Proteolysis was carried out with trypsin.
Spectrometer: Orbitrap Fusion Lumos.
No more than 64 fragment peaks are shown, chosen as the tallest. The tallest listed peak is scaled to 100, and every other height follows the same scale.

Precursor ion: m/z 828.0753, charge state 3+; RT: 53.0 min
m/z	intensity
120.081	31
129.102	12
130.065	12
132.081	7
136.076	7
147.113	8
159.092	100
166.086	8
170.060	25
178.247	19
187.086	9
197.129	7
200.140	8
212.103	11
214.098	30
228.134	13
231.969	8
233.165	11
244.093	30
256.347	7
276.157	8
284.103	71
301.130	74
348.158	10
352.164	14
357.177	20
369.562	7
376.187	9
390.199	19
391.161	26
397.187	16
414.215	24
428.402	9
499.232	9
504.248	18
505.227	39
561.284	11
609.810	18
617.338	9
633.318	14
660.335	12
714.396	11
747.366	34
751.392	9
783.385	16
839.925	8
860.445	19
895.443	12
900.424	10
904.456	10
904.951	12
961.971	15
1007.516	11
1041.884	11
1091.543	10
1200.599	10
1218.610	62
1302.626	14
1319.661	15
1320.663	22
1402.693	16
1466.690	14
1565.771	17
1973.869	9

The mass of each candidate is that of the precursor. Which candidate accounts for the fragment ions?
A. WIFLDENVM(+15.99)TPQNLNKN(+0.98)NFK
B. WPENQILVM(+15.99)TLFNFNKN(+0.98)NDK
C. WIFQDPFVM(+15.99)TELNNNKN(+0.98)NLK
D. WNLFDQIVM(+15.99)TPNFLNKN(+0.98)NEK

D, i.e. WNLFDQIVM(+15.99)TPNFLNKN(+0.98)NEK. b and y ions matched in the spectrum: 2 for A, 2 for B, 1 for C and 20 for D.

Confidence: 95%
Annotated peaks: 120.08 -> imm F | 129.10 -> y1-H2O | 147.11 -> y1 | 159.09 -> imm W | 187.09 -> y3-NH3^2 | 200.14 -> NL-CO internal | 212.10 -> PN internal | 228.13 -> NL internal | 244.09 -> DQ internal | 276.16 -> y2 | 284.10 -> b2-NH3 | 301.13 -> b2 | 348.16 -> VM(+15.99)T internal | 357.18 -> DQI internal | 376.19 -> LFD internal | 390.20 -> y3 | 391.16 -> FDQ internal | 397.19 -> b3-NH3 | 414.22 -> b3 | 504.25 -> LFDQ internal | 505.23 -> y4 | 561.28 -> b4 | 609.81 -> y10^2 | 633.32 -> y5 | 660.34 -> y11^2 | 714.40 -> PNFLNK internal | 747.37 -> y6 | 751.39 -> y13-CH4SO^2 | 783.39 -> y13^2 | 839.93 -> y14^2 | 860.45 -> y7 | 895.44 -> y15-NH3^2 | 900.42 -> b7-NH3 | 1007.52 -> y8 | 1091.54 -> y18^2 | 1200.60 -> y10-H2O | 1218.61 -> y10 | 1302.63 -> y11-NH3 | 1319.66 -> y11 | 1320.66 -> y11 13C | 1402.69 -> y12-CH4SO | 1466.69 -> y12 | 1565.77 -> y13